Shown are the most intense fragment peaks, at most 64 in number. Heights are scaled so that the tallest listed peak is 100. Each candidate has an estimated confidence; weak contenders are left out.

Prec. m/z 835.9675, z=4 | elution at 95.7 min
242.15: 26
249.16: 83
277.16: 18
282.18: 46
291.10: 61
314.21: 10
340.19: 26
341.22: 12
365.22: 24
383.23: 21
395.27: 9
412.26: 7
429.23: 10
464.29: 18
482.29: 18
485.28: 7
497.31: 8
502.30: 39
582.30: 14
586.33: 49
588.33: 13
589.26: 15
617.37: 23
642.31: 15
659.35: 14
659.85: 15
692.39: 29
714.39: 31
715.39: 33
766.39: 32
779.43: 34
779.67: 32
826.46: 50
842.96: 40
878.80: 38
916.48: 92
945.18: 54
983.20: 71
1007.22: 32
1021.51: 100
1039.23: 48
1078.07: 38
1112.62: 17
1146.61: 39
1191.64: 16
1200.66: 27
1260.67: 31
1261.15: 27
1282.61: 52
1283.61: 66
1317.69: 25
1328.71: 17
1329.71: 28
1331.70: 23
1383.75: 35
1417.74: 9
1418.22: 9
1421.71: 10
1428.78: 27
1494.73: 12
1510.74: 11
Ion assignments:
m/z 502.30: y4
m/z 1383.75: y12
m/z 692.39: y12^2
m/z 842.96: y15^2 +TSL
m/z 1078.07: y19^2
m/z 1146.61: y20^2 +H
m/z 1260.67: y22^2 +DI
m/z 945.18: y25^3 +TVL
m/z 779.43: y28^4 +PAL
m/z 395.27: b4
m/z 485.28: y4-NH3
m/z 779.67: y28^4 M+1
Call: LLPALTVLDIHDNQLTSLPSAIRELDNLQK
Probability: 90%
Elemental formula: C148H250N40O47
Calculated monoisotopic mass: 3339.8402 Da
Precursor mass error: +0.2 ppm
Matched intensity: 21%
Neutral mass: 3339.841 Da

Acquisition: The sample was prepared from Mus musculus. Sample details: material: nuclear extract; extract: GFP-trap immunoprecipitate. Peptides were produced with trypsin as the protease. Instrument: Q Exactive HF-X; fragmentation: HCD.